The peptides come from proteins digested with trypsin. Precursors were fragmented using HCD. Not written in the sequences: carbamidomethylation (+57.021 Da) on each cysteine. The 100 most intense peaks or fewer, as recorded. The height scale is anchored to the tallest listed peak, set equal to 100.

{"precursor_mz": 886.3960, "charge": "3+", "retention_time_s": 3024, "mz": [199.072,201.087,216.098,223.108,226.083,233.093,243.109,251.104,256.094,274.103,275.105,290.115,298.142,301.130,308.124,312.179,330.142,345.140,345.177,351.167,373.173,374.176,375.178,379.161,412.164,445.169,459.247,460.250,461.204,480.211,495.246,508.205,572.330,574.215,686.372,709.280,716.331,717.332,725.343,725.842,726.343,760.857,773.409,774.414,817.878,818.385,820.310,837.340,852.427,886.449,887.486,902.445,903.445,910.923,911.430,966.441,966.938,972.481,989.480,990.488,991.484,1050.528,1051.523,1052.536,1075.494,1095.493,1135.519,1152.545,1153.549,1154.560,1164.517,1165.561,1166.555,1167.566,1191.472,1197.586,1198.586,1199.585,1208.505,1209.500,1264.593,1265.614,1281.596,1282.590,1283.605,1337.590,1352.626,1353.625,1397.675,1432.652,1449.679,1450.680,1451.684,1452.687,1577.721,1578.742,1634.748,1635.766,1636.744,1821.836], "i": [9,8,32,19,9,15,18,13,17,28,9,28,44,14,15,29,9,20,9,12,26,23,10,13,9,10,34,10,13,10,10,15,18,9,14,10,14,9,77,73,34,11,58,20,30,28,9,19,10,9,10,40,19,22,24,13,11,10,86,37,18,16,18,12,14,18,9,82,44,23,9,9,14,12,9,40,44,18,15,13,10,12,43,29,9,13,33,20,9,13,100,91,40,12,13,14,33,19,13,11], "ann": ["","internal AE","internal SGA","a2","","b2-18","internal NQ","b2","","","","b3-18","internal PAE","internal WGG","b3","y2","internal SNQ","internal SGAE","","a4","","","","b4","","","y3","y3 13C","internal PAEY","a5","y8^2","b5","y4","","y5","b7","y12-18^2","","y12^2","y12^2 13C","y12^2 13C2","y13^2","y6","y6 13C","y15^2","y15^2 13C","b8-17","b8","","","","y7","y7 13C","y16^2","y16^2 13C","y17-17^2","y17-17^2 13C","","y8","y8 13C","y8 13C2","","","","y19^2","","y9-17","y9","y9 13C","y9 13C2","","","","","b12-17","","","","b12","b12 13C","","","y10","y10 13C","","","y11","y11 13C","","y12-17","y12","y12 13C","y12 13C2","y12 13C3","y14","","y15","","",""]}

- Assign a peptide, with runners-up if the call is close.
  {"YSGAESNQWGGAPAEYSESNLFHR": 0.99}

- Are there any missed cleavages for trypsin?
  No, none.

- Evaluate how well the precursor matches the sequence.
  Calculated m/z: 886.3932; error: +3.1 ppm.